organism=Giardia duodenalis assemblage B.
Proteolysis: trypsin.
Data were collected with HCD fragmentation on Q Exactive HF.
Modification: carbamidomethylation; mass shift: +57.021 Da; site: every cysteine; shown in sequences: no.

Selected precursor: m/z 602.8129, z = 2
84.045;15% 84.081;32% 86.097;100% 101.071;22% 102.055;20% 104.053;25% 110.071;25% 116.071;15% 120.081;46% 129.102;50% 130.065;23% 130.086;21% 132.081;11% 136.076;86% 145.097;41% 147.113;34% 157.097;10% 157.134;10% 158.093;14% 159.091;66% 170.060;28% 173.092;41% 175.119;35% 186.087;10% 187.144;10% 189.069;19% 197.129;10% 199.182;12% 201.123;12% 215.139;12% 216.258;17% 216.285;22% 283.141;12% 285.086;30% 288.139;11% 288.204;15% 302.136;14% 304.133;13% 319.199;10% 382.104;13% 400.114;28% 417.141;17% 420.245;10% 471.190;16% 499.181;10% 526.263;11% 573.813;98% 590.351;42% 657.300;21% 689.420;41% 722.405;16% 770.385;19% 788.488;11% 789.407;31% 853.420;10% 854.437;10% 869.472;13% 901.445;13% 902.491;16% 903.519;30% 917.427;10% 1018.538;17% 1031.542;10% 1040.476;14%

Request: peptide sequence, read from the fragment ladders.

The precursor at m/z 602.8129, charge 2+, has a neutral mass of 1203.611 Da.

y ions in order from the C-terminus, measured from water plus a proton (19.018):
y1 147.113: +128.095 = K
y3 319.199: +172.086 = perhaps A + T (order unknown)
y4 420.245: +101.046 = T
y6 590.351: +170.106 = perhaps A + V, or G + L/I (order unknown)
y7 689.420: +99.069 = V
y8 788.488: +99.068 = V
y9 903.519: +115.031 = D
y10 1018.538: +115.019 = D
Remaining mass between the last y ion and MH+: 186.08 = W

These steps get as far as WDDVV[gap 170.106]T[gap 172.086]K, leaving the gaps open.

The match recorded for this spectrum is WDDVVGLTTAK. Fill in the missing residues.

- GL: calculated 170.106, observed 170.106
- TA: calculated 172.085, observed 172.086
The whole peptide comes to 1203.614 Da, against 1203.611 measured.

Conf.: confident, 99%
Fragment assignments: 147.113: y1 +K; 319.199: y3 +TA; 420.245: y4 +T; 590.351: y6 +GL; 689.420: y7 +V; 788.488: y8 +V; 903.519: y9 +D; 1018.538: y10 +D; 417.141: b3 +WDD; 129.102: y1-18; 130.086: y1-17; 201.123: y2-17; 84.081: Imm-K-17; 86.097: Imm-L/I; 159.091: Imm-W